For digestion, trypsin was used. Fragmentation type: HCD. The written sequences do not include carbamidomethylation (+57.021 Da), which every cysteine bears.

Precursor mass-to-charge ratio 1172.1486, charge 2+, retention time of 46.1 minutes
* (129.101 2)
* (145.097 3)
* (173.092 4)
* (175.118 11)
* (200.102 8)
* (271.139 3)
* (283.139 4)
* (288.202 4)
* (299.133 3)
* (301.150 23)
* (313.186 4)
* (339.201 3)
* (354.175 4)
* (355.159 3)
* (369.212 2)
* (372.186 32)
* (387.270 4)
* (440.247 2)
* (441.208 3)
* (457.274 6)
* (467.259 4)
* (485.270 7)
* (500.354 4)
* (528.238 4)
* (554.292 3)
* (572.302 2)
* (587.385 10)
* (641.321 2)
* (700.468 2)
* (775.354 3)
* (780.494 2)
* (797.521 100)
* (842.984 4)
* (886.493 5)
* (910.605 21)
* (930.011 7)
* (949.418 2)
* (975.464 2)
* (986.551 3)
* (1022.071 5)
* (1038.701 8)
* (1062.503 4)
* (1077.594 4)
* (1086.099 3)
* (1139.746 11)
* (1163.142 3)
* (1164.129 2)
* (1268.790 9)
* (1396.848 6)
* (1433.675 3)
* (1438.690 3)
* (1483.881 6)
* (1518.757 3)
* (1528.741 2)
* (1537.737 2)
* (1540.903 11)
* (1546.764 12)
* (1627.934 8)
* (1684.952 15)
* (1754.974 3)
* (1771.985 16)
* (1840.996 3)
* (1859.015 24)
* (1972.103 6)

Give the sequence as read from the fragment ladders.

Given a precursor m/z of 1172.1486 and a charge of 2+, the neutral mass equals 2342.283 Da.

In the y series, reading runs from the C-terminus and begins at water plus a proton (19.018):
y1 175.118: +156.100 = R
y2 288.202: +113.084 = L/I
y3 387.270: +99.068 = V
y4 500.354: +113.084 = L/I
y5 587.385: +87.031 = S
y6 700.468: +113.083 = L/I
y7 797.521: +97.053 = P
y8 910.605: +113.084 = L/I
y9 1038.701: +128.096 = K
y10 1139.746: +101.045 = T
y11 1268.790: +129.044 = E
y12 1396.848: +128.058 = Q
y13 1483.881: +87.033 = S
y14 1540.903: +57.022 = G
y15 1627.934: +87.031 = S
y16 1684.952: +57.018 = G
y17 1771.985: +87.033 = S
y18 1859.015: +87.030 = S
y19 1972.103: +113.088 = L/I
What is left from the last y ion to MH+: 371.19 = a stretch that the mass alone does not identify

b series | from N-terminus | start H+ (1.007):
b2 173.092: +172.085 = possibly A + T
b3 301.150: +128.058 = Q
b4 372.186: +71.036 = A
b5 485.270: +113.084 = L/I
b6 572.302: +87.032 = S
b? 1433.675: +861.373 = a stretch that the mass alone does not identify
b? 1546.764: +113.089 = L/I

Sequence with mass gaps: [gap 172.085]QALSSGSGSQETKLPLSLVLR. Leu and Ile weigh the same, so both are written L.

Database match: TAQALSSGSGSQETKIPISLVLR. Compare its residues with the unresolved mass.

- TA: calculated 172.085, observed 172.085
Calculated mass 2342.281 Da; observed 2342.283 Da.

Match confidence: 99%
Annotated peaks: y7 = 797.521; b4 = 372.186; y18 = 1859.015; b3 = 301.150; y8 = 910.605; y17 = 1771.985; y16 = 1684.952; b16 = 1546.764; y10 = 1139.746; y14 = 1540.903; y1 = 175.118; y5 = 587.385; y11 = 1268.790; y9 = 1038.701; y15 = 1627.934; internal AQ = 200.102; y18++ = 930.011; b5 = 485.270; y12 = 1396.848; a5 = 457.274; y13 = 1483.881; y19 = 1972.103; y20++ = 1022.071; y17++ = 886.493; b2 = 173.092; y3 = 387.270; b5-H2O = 467.259; y2 = 288.202; internal QAL = 313.186; b4-H2O = 354.175; y16++ = 842.984; y21-NH3++ = 1077.594; b3-H2O = 283.139; y4 = 500.354; y19++ = 986.551; internal AQA = 271.139; y18-H2O = 1840.996; parent-H2O++ = 1163.142; a2 = 145.097; b15 = 1433.675; b4-NH3 = 355.159; b6-H2O = 554.292; y21++ = 1086.099; y7-NH3 = 780.494; b16-H2O = 1528.741; y6 = 700.468; b7-H2O = 641.321; b6 = 572.302